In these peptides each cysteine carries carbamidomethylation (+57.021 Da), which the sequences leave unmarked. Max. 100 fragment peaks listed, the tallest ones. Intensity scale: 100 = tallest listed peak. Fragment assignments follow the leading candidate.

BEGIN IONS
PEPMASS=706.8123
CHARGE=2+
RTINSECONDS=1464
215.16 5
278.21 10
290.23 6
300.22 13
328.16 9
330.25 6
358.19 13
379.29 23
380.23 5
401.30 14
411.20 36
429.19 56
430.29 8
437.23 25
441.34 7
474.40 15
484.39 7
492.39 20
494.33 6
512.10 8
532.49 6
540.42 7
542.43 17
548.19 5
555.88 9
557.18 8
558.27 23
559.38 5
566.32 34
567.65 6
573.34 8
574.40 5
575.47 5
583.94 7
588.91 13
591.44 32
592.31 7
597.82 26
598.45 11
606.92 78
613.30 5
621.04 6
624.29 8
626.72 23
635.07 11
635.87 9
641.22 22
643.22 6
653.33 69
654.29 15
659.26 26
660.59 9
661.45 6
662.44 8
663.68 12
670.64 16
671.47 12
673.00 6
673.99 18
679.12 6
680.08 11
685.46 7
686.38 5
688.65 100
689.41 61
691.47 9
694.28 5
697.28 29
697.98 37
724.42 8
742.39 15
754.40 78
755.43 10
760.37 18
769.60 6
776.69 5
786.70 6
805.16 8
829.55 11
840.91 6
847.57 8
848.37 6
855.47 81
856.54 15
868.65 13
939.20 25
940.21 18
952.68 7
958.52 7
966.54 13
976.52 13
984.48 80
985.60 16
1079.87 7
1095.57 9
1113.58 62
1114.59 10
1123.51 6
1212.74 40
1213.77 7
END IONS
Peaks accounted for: [(290.23, "y2"), (300.22, "b3"), (401.30, "a4"), (411.20, "b4-H2O"), (429.19, "b4"), (430.29, "b4 isotope"), (437.23, "y3"), (540.42, "b5-H2O"), (558.27, "b5"), (559.38, "b5 isotope"), (566.32, "y4"), (606.92, "y10++"), (653.33, "y5"), (654.29, "y5 isotope"), (659.26, "b6"), (697.98, "p-H2O++"), (742.39, "b7-H2O"), (754.40, "y6"), (755.43, "y6 isotope"), (760.37, "b7"), (855.47, "y7"), (856.54, "y7 isotope"), (958.52, "b9-H2O"), (976.52, "b9"), (984.48, "y8"), (985.60, "y8 isotope"), (1095.57, "a10 or y9-H2O"), (1113.58, "y9"), (1114.59, "y9 isotope"), (1123.51, "b10"), (1212.74, "y10"), (1213.77, "y10 isotope")]
Match: AQ(deam)VEETTSEFDR (confidence 95%)
Formula: C58H89N15O26 | Precursor mass error: -0.2 ppm | Share of listed intensity explained: 52% | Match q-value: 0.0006 | Source protein: Chaperonin GroEL (groEL, P28598) | Protein positions: 349-360 | Taxon: Bacillus subtilis

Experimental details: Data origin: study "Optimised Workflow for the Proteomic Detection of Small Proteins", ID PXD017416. Sample source (organism): Bacillus subtilis subsp. subtilis str. 168. Sample details: strain: 168 trp+; material: cells (intracellular proteins); extract: Arg-C digest; method: LTQ Orbitrap Elite, CID. Precursor fragmentation: CID. Fragments were measured at unit resolution, so match them within 0.5 m/z.